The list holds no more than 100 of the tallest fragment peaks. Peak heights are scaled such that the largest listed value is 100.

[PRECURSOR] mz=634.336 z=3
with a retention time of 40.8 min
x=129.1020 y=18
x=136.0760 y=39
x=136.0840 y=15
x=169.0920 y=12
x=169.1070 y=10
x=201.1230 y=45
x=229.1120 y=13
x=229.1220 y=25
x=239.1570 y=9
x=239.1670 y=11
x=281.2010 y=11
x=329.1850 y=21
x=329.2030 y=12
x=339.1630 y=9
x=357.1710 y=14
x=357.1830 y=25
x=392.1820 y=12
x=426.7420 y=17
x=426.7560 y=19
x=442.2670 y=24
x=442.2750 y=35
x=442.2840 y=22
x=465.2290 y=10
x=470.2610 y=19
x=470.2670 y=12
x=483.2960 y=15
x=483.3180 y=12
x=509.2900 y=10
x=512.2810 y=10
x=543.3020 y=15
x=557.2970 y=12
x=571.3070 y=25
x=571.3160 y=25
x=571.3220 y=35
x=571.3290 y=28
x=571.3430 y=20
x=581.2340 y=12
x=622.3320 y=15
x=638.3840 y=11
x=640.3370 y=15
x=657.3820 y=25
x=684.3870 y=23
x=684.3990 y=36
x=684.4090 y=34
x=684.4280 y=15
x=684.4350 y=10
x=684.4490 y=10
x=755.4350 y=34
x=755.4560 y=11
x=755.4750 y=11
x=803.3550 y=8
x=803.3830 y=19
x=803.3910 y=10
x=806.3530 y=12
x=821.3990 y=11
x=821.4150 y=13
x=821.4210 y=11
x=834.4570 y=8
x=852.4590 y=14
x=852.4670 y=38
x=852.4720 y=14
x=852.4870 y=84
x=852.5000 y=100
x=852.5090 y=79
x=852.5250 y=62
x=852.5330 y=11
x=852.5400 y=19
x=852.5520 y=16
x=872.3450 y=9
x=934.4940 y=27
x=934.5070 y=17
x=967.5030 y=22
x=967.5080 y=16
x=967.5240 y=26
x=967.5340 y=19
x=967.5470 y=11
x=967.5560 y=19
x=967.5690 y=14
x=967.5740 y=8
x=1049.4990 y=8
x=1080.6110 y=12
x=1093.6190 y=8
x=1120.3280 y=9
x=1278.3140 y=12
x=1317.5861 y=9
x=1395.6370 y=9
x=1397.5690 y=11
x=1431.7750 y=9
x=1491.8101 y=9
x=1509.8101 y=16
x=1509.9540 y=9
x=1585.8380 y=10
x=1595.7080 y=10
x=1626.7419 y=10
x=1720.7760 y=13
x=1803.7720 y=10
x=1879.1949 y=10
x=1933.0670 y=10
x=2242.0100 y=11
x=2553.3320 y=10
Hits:
1. DLQLSTYLDPALELGPR	confident
Calculated mass: 1899.9942 Da
Matched intensity: 34%
Cleavages seen: 13 of 16
Protein: V-type proton ATPase subunit S1 (ATP6AP1, Q15904)
Protein positions: 71-87
Peak identities:
- 852.5000: y_8
- 201.1230: a_2
- 136.0760: immonium Y
- 684.3990: y_6
- 571.3220: y_5
- 442.2750: y_4
- 755.4350: y_7
- 934.4940: b_8
- 967.5240: y_9
- 229.1220: b_2
- 442.2670: a_4
- 329.1850: y_3
- 470.2610: b_4
- 426.7560: y_8²⁺
- 640.3370: b_6-H2O
- 622.3320: y_11²⁺
- 357.1710: b_3
- 557.2970: b_5
- 392.1820: internal YLD
- 1080.6110: y_10
- 821.3990: b_7
- 803.3910: b_7-H2O
- 465.2290: internal LSTY
- 1431.7750: y_13
- 339.1630: b_3-H2O
- 834.4570: y_8-H2O
- 1049.4990: b_9

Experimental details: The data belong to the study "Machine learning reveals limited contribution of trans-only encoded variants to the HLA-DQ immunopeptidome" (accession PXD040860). Species of origin: Homo sapiens. Experimental condition: run type: fraction series; strain: IHW09004; material: HLA-homozygous B lymphoblastoid cells; medium: RPMI with 15% fetal bovine serum and sodium pyruvate; extract: HLA-DQ-bound peptides (SPVL3 antibody affinity eluate); fraction: RP-HPLC fraction 26. The peptides went into the measurement without being digested by a protease. Data acquired on TripleTOF 5600.